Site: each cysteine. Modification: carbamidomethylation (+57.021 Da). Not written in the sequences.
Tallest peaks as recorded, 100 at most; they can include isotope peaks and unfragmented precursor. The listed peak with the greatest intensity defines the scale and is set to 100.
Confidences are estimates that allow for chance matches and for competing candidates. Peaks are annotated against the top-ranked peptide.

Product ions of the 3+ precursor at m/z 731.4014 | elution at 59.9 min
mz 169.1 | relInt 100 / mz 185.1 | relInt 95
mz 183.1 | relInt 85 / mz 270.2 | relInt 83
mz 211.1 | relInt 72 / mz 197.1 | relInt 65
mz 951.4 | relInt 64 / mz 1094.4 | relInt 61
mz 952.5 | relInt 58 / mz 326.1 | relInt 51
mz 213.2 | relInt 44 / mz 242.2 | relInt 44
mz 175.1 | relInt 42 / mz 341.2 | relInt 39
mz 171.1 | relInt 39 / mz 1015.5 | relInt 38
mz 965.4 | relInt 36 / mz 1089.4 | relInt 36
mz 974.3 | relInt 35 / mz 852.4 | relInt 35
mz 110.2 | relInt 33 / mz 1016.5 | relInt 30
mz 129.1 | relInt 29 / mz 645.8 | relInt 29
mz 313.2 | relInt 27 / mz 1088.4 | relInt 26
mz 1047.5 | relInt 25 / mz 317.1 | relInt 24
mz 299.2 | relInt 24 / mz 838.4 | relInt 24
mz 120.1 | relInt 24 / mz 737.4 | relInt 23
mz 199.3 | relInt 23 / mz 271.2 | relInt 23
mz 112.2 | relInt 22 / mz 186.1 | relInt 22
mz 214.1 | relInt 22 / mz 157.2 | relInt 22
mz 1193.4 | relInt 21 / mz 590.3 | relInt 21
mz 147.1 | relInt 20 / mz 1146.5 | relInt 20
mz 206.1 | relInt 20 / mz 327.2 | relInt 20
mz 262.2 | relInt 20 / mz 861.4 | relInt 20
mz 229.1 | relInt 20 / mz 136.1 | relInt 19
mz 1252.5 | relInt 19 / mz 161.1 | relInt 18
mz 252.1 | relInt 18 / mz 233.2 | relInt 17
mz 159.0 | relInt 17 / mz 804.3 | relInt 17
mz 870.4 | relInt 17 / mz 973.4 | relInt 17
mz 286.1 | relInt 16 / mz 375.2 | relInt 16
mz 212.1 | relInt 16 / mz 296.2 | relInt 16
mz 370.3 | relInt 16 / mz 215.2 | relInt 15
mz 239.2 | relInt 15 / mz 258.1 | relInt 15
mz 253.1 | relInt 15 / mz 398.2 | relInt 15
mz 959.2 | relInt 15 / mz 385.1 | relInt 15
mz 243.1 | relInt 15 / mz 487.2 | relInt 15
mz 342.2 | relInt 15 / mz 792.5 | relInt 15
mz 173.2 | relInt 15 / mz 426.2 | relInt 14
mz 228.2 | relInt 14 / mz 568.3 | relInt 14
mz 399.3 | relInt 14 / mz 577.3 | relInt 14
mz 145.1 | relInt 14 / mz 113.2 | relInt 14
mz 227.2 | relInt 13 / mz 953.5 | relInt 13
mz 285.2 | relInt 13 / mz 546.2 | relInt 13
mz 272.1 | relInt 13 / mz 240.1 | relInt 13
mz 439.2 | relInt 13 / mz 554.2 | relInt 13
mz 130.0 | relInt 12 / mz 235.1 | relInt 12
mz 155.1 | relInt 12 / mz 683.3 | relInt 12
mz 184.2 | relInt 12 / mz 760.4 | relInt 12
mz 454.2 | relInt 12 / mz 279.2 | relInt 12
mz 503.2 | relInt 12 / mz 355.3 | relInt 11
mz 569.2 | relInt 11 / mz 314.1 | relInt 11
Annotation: a2 = 185.1, b3 = 270.2, b2 = 213.2, a3 = 242.2, y1 = 175.1, b4 = 341.2, y9 = 1015.5, immonium H = 110.2, y9 isotope = 1016.5, a4 = 313.2, y20++ = 1047.5, b9 = 838.4, b3-H2O = 252.1, y2-NH3 = 286.1, y3-H2O = 398.2, y4 = 487.2, y10++ = 577.3, y2-H2O = 285.2, b5 = 454.2
Best hit: VLGAIGVVETTHPVNM(ox)AALQR
Match confidence: 99%
Close rivals: none close
Modified residues: oxidation on M16 | Elemental formula: C95H162N28O29S | Precursor mass error: +1.8 ppm | Intensity explained: 25% | Cleavages seen: 10 of 20 | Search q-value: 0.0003 | Neutral mass: 2191.182 Da | Residues whose order the peaks leave open: G6-E9, P13-A17, A18-Q20

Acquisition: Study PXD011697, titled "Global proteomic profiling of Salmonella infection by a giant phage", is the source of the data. The material is from Salmonella phage SPN3US. Sample details: material: cells; medium: M9CA medium with glucose. Digest: trypsin. Which instrument? Orbitrap Fusion Lumos. Fragment masses are of low resolution, good to about 0.5 m/z.